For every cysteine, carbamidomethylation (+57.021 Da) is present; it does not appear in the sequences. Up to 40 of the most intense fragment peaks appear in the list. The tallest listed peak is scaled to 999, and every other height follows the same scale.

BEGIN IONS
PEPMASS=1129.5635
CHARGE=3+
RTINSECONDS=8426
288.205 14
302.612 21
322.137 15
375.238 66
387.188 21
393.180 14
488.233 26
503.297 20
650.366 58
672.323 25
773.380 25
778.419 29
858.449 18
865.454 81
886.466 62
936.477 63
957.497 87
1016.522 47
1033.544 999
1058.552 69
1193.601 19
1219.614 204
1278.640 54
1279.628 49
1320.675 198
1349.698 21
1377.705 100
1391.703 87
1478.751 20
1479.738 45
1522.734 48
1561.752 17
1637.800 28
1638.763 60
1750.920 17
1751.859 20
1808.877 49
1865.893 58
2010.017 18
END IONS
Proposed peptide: GRESLETLATYGVTTGLDMATWPASQFQSLR
Confidence in the match: 0.99
Elemental formula: C148H232N40O49S
Calculated monoisotopic mass: 3385.6613 Da
Precursor mass error: +2.2 ppm
Matched intensity: 84%
Backbone bonds with an ion: 21 of 30
Neutral mass: 3385.669 Da
Identified fragments:
y2	288.205
y3	375.238
b7 2+	387.188
internal ATYG	393.180
y4	503.297
y5	650.366
b6	672.323
b7	773.380
y6	778.419
y7	865.454
b8	886.466
y8	936.477
b9	957.497
y9-NH3	1016.522
y9	1033.544
b10	1058.552
y10	1219.614
b12	1278.640
y11	1320.675
b13	1377.705
y12	1391.703
b14	1478.751
y13	1522.734
y14	1637.800

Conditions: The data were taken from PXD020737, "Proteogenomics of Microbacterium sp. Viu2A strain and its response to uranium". The analysed material came from Microbacterium sp. Shotgun proteomics of the bacterium Microbacterium sp. Viu2A exposed to 10 µM uranyl nitrate versus an unexposed control. Cells were sampled 30 min, 4 h and 24 h after exposure, and proteins were identified against a database derived from the strain's complete genome. Proteins separated briefly by SDS-PAGE, excised as polyacrylamide bands, trypsin-digested; peptides analysed by nanoLC-MS/MS on a Q Exactive HF with a 180-min gradient. The sample: strain: Viu2A. Protease: trypsin. The instrument was Q Exactive HF.